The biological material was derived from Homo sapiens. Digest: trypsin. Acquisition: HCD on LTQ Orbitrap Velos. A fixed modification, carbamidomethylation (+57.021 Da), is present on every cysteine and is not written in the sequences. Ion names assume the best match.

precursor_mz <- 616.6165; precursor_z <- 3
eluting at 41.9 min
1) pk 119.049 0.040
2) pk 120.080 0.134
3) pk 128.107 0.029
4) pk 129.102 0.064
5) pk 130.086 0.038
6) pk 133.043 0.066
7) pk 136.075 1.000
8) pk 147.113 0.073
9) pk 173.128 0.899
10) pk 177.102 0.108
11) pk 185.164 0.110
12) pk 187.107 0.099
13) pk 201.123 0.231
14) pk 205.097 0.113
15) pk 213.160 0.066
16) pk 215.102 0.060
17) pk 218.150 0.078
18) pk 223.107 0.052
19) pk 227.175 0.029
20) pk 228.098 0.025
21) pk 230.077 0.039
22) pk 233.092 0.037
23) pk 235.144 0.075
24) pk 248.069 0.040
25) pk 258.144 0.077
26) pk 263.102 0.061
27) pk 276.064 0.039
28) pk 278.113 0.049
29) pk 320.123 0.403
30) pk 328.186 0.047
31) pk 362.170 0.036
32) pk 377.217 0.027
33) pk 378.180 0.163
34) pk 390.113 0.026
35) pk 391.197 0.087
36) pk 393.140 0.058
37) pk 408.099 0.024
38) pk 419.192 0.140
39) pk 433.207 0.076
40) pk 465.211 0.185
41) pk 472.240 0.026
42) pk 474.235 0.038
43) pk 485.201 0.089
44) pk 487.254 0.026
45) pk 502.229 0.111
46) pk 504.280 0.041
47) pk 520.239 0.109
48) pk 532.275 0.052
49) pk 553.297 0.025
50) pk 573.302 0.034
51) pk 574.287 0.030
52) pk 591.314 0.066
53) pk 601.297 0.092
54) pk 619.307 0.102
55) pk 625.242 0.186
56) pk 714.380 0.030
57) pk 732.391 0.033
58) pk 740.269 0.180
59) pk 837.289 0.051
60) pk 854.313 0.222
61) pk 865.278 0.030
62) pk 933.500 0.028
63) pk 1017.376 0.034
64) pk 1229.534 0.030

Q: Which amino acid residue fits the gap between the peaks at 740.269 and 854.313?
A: The gap amounts to 114.044; the matching residue is asparagine (N) at residue mass 114.043.

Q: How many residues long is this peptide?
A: Number of residues: 16.

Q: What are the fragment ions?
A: 147.11 y1 +K, 218.15 y2 +A, 378.18 y3 +C, 465.21 y4 +S, 625.24 y5 +C, 740.27 y6 +D, 854.31 y7 +N, 1017.38 y8 +Y, 1229.53 y10 +IV, 201.12 b2 +SL, 258.14 b3 +G, 520.24 b5 +FD, 619.31 b6 +V, 732.39 b7 +I, 129.10 y1-H2O, 130.09 y1-NH3, 837.29 y7-NH3, 502.23 b5-H2O, 601.30 b6-H2O, 714.38 b7-H2O, 173.13 a2, 591.31 a6, 177.10 internal-GF-CO, 185.16 internal-VI-CO, 187.11 internal-DV-CO, 205.10 internal-GF, 213.16 internal-VI, 215.10 internal-DV, 230.08 internal-ND, 248.07 internal-CS, 263.10 internal-FD, 276.06 internal-DC, 278.11 internal-YN, 320.12 internal-GFD, 328.19 internal-DVI, 362.17 internal-FDV, 393.14 internal-YND, 408.10 internal-CSC, 419.19 internal-GFDV, 433.21 internal-LGFD, 120.08 imm. F, 133.04 imm. C(cam), 136.08 imm. Y

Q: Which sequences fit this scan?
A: SLGFDVIVYNDCSCAK
Est. probability: 99%